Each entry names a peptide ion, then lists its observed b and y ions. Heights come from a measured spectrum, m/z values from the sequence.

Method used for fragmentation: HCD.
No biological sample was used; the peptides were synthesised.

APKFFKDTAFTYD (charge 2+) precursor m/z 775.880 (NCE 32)
134.04 4 y_1
169.10 29 b_2
297.11 100 y_2
297.19 26 b_3
398.16 14 y_3
444.26 39 b_4
468.25 8 b_8++
503.77 10 b_9++
577.31 14 b_10++
591.33 30 b_5
627.83 16 b_11++
691.83 7 y_11++
709.36 8 b_12++
719.42 7 b_6
740.36 4 y_12++
834.45 9 b_7
935.50 17 b_8
960.43 6 y_8
1006.54 23 b_9
1107.50 11 y_9
1153.60 32 b_10
1254.65 30 b_11
1382.66 6 y_11

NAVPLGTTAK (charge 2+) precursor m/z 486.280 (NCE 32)
147.11 3 y_1
186.09 38 b_2
218.15 1 y_2
285.16 36 b_3
319.20 4 y_3
344.21 16 y_7++
393.74 1 y_8++
420.25 2 y_4
477.27 11 y_5
590.35 6 y_6
687.40 100 y_7
786.47 11 y_8
857.51 1 y_9

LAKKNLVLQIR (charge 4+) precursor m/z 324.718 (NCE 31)
144.61 2 y_2++
175.12 89 y_1
185.13 17 b_2
265.18 1 y_4++
288.20 100 y_2
313.22 2 b_3
334.73 6 b_6++
384.26 9 b_7++
416.26 33 y_3
440.80 1 b_8++
441.32 4 b_4
529.35 10 y_4
555.36 16 b_5
556.37 4 y_9++
668.45 14 b_6
767.51 10 b_7

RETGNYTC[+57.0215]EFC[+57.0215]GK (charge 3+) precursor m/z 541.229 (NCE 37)
147.11 21 y_1
204.13 17 y_2
286.15 5 b_2
364.16 38 y_3
387.20 6 b_3
444.22 14 b_4
511.23 28 y_4
558.26 100 b_5
640.28 19 y_5
721.33 31 b_6
800.31 38 y_6
901.35 8 y_7

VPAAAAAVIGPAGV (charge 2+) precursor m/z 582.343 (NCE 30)
118.09 24 y_1
175.11 30 y_2
339.20 17 b_4
343.20 50 y_4
400.22 60 y_5
481.28 14 b_6
513.30 15 y_6
552.31 95 b_7
651.38 100 b_8
764.47 26 b_9
821.49 92 b_10
918.54 26 b_11

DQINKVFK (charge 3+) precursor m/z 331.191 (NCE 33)
147.11 94 y_1
197.13 36 y_3++
244.09 26 b_2
261.18 4 y_4++
294.18 100 y_2
300.16 7 b_5++
318.20 36 y_5++
374.74 6 y_6++
393.25 37 y_3
521.34 18 y_4
635.39 29 y_5

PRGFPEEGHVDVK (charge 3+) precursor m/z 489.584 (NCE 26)
147.11 6 y_1
229.63 1 b_4++
246.18 40 y_2
254.16 1 b_2
278.16 2 b_5++
299.17 2 y_5++
311.18 1 b_3
327.68 3 y_6++
342.68 2 b_6++
361.21 1 y_3
392.20 2 y_7++
407.20 2 b_7++
435.71 1 b_8++
458.25 6 b_4
460.28 2 y_4
504.24 8 b_9++
505.25 1 y_9++
553.77 3 b_10++
555.30 3 b_5
597.34 2 y_5
607.30 1 y_11++
611.29 100 b_11++
654.36 4 y_6
660.82 5 b_12++
684.35 5 b_6
685.35 2 y_12++
783.40 3 y_7
813.39 3 b_7
870.41 3 b_8
912.44 1 y_8
1007.47 1 b_9

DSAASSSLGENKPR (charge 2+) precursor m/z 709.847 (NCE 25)
175.12 18 y_1
203.07 25 b_2
272.17 61 y_2
274.10 50 b_3
345.14 45 b_4
432.17 30 b_5
514.31 30 y_4
537.78 54 y_10++
573.30 46 y_11++
608.82 72 y_12++
652.33 80 y_13++
700.37 95 y_6
813.46 43 y_7
900.49 47 y_8
987.52 68 y_9
1074.55 100 y_10
1145.59 29 y_11

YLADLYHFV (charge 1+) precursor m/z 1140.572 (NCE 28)
265.15 8 y_2
277.15 6 b_2
348.19 2 b_3
402.21 100 y_3
463.22 21 b_4
565.28 33 y_4
576.30 20 b_5
678.36 16 y_5
739.37 17 b_6
793.39 9 y_6
864.43 11 y_7
876.43 99 b_7
977.51 4 y_8
1023.49 79 b_8